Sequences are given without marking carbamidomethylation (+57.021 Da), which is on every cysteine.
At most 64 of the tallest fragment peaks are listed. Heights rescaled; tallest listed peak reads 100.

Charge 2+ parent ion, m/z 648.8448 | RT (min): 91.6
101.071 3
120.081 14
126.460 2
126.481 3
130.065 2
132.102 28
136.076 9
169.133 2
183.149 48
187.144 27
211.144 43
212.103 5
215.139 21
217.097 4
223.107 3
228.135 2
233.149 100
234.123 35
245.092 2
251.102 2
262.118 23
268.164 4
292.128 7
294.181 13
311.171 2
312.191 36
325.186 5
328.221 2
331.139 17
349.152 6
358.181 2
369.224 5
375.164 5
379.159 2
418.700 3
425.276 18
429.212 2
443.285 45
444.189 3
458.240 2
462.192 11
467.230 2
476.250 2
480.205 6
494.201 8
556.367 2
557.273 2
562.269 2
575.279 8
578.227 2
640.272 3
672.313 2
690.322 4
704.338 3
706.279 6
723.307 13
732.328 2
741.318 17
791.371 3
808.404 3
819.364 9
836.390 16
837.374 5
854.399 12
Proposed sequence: NFSYQTLPITI
Conf.: secure
Next best: -
Precursor error: -0.9 ppm
Explained intensity: 80%
Protein: 7alpha-cephem-methoxylase P8 chain (SMACR_02342, A0A8S8ZXA4)
Position in protein: 51-61
Neutral mass: 1295.675 Da
Cleavage: one end was not made by the enzyme
Identified fragments: 233.15 [y2], 183.15 [int. LP-CO], 443.29 [y4], 211.14 [int. LP], 312.19 [int. TLP], 234.12 [a2], 132.10 [y1], 262.12 [b2], 215.14 [y2-H2O], 425.28 [y4-H2O], 741.32 [b6], 331.14 [b3-H2O], 836.39 [b7-H2O], 120.08 [imm(F)], 723.31 [b6-H2O], 294.18 [int. TLP-H2O], 854.40 [b7], 136.08 [imm(Y)], 494.20 [b4-H2O], 292.13 [int. YQ], 349.15 [b3], 480.21 [int. SYQT], 837.37 [b7-NH3], 101.07 [imm(Q)], 223.11 [int. SY-CO], 640.27 [b5], 379.16 [int. SYQ], 245.09 [b2-NH3], 328.22 [y3-H2O], 556.37 [y5], 251.10 [int. SY]

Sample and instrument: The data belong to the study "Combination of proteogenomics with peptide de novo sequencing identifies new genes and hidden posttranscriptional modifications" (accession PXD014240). The sample was taken from Sordaria macrospora. For digestion, trypsin was used.